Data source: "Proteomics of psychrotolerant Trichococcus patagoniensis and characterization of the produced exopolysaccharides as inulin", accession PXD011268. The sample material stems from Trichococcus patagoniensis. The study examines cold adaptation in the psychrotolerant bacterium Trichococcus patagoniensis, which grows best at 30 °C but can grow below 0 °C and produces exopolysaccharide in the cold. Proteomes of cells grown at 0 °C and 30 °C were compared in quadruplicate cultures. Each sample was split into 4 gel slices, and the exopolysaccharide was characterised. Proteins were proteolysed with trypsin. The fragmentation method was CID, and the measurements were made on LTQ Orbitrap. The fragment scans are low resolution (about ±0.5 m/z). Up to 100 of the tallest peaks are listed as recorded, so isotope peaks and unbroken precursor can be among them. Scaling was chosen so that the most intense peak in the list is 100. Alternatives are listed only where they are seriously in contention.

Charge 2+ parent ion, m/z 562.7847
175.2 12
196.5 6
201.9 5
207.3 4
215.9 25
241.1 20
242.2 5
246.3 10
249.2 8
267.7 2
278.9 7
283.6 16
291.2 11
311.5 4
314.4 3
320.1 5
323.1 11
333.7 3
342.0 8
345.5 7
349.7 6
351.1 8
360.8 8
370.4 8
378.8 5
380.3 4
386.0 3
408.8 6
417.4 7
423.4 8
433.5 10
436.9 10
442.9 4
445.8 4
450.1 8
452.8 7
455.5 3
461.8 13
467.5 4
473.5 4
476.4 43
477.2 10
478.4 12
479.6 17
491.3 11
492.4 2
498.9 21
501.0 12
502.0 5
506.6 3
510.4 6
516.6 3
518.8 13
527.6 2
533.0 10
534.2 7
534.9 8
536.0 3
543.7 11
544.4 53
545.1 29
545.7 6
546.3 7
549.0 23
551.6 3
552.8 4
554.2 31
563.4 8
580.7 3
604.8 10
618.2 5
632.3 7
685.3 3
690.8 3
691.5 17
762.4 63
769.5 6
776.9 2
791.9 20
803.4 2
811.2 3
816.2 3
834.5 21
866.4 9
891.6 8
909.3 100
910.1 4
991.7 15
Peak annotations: 291.2 (y3); 491.3 (b5); 492.4 (b5 isotope); 554.2 (p-H2O²⁺); 691.5 (y7); 762.4 (y8); 834.5 (b8); 891.6 (y9-H2O)
Proposed sequence: SQFAGTEISGK
Confidence: 0.98
Mods: none | Formula: C48H77N13O18 | Precursor mass error: +3.5 ppm | Share of listed intensity explained: 17% | Protein match: D-3-phosphoglycerate dehydrogenase (C8U37_105167, A0A2T5IN82) | Species: Trichococcus patagoniensis | Residues the ladder does not order: S1-F3, T6-I8, S9-K11